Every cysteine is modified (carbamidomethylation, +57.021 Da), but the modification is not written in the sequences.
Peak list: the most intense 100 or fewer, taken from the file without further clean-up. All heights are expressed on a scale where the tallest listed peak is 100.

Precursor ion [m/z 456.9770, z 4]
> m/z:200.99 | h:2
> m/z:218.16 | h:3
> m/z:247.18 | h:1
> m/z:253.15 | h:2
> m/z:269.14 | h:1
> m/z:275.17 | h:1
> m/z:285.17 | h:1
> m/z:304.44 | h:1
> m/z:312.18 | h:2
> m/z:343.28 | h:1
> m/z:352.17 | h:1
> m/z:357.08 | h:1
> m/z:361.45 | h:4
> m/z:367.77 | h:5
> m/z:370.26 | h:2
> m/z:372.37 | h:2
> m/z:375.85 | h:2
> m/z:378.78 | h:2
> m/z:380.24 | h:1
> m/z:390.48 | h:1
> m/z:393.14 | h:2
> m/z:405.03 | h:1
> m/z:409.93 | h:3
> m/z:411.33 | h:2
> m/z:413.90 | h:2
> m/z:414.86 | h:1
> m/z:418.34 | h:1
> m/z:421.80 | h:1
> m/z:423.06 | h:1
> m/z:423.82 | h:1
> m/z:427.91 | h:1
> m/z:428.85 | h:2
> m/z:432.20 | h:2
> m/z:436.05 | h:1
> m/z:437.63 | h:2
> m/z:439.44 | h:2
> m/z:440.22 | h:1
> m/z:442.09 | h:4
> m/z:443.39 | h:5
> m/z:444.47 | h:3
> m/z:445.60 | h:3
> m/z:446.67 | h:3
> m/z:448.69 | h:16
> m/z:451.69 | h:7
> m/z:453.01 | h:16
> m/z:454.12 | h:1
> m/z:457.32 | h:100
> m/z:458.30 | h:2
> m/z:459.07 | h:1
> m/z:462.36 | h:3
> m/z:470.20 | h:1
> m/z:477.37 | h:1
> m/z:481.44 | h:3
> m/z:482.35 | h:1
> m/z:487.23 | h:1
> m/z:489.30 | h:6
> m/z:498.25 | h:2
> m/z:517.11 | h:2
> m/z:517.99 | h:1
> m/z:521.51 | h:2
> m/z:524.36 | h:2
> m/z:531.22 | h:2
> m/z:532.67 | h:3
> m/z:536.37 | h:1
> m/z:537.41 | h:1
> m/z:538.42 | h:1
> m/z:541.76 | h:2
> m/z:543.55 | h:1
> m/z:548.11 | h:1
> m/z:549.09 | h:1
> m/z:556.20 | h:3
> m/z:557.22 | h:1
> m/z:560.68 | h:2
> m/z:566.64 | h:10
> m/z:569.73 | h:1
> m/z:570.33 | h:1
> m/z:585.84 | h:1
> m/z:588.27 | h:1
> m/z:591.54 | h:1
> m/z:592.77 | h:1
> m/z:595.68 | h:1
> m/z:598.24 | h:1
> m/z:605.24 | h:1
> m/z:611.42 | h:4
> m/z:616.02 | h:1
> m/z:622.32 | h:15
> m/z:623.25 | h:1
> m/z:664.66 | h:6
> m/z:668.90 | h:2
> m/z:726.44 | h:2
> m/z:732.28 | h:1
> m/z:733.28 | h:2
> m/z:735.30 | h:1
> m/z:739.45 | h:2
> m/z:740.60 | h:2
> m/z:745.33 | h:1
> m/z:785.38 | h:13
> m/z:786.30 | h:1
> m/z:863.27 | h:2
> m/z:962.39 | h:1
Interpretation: KTMHHDIVECRAEAK (0.99)
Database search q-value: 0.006 | From protein: Nematode cuticle collagen N-terminal domain-containing protein (col-119, Q18799) | Organism: Caenorhabditis elegans | Observed mass: 1823.879 Da
Matched peaks:
- 218.16: y2
- 343.28: b3-H2O
- 367.77: y6 2+
- 375.85: b6 2+
- 418.34: y4
- 443.39: y11 3+
- 489.30: y12 3+
- 498.25: b4
- 566.64: y14 3+
- 664.66: y11 2+
- 732.28: b6-H2O

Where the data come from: Sample from Caenorhabditis elegans. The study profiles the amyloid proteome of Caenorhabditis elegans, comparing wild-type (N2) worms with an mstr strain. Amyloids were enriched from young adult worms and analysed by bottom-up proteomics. Recorded for this sample: strain: N2; genotype: wild type; material: whole worms; time: young adult; extract: amyloid enrichment (water-recovered, NaCl-precipitated insoluble fraction). Digestion enzyme: trypsin. Fragment spectra were generated by HCD and measured on Orbitrap Fusion Lumos. Fragment tolerance: 0.5 m/z.